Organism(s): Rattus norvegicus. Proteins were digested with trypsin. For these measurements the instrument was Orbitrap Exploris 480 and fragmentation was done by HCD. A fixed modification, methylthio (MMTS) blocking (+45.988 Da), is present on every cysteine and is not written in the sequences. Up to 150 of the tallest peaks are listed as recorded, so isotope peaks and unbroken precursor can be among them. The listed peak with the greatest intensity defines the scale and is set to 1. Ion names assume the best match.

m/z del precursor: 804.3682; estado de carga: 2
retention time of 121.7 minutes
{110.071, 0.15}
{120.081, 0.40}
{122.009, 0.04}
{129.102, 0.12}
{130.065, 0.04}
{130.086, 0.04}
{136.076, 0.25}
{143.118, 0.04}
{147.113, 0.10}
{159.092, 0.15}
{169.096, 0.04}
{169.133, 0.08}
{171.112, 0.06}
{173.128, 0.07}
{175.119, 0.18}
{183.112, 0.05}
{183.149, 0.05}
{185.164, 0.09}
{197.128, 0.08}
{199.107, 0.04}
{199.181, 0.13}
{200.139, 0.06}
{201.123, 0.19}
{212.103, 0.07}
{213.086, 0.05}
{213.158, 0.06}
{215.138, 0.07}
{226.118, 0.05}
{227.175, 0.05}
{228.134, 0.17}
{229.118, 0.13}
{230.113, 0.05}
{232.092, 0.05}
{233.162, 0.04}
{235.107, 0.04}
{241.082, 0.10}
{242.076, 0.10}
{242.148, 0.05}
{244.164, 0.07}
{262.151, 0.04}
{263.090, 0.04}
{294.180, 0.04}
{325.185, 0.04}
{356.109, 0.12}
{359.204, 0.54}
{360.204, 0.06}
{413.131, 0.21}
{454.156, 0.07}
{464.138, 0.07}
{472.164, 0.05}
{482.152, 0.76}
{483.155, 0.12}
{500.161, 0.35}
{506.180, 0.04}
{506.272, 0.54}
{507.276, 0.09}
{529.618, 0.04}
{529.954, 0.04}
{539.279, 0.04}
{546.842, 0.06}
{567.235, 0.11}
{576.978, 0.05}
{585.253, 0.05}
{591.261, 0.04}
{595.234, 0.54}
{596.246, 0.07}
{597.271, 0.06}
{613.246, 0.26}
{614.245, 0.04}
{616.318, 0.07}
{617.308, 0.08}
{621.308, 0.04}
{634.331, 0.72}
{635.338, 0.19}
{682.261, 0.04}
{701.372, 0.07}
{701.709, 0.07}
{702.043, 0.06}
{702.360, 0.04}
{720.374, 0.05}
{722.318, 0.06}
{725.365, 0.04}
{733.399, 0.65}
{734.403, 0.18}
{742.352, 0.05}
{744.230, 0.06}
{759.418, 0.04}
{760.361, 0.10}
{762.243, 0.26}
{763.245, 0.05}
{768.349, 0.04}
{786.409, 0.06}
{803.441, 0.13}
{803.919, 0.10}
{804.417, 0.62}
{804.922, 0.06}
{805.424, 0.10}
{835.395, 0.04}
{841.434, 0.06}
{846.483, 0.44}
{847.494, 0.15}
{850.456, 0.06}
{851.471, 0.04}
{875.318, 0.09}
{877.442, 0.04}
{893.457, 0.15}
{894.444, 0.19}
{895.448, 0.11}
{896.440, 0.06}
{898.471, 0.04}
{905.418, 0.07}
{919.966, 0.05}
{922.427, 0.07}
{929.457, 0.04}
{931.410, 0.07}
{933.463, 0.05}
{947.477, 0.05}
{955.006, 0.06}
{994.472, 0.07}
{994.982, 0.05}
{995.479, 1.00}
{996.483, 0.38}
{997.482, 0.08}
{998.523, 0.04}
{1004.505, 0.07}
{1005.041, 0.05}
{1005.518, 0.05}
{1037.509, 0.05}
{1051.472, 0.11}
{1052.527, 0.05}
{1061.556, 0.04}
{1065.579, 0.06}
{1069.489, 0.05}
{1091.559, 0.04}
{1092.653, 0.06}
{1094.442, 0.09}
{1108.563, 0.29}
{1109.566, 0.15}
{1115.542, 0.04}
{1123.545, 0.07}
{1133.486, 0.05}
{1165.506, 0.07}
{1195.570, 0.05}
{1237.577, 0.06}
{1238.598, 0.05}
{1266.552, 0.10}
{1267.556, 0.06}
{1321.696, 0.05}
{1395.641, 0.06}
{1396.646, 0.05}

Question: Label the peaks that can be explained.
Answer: 120.081 Imm-F, 173.128 int(SL-CO), 175.119 y1, 183.112 int(SL-H2O), 185.164 int(LV-CO), 200.139 int(VQ-CO), 201.123 int(SL), 213.086 a2, 213.158 int(LV), 228.134 int(VQ), 241.082 b2, 262.151 y2, 263.090 int(LC), 356.109 b3, 359.204 y3, 360.204 y3 iso1, 413.131 b4, 482.152 b5-H2O, 483.155 b5-H2O iso1, 500.161 b5, 506.272 y4, 507.276 y4 iso1, 585.253 a6, 595.234 b6-H2O, 613.246 b6, 614.245 b6 iso1, 616.318 y5-H2O, 617.308 y5-NH3, 634.331 y5, 635.338 y5 iso1, 733.399 y6, 734.403 y6 iso1, 744.230 b7-H2O, 762.243 b7, 763.245 b7 iso1, 846.483 y7, 847.494 y7 iso1, 995.479 y8, 996.483 y8 iso1, 997.482 y8 iso2, 1108.563 y9, 1109.566 y9 iso1

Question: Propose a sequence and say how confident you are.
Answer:
* (pyro)-QEDGSLCLVQFPSR, probability 0.99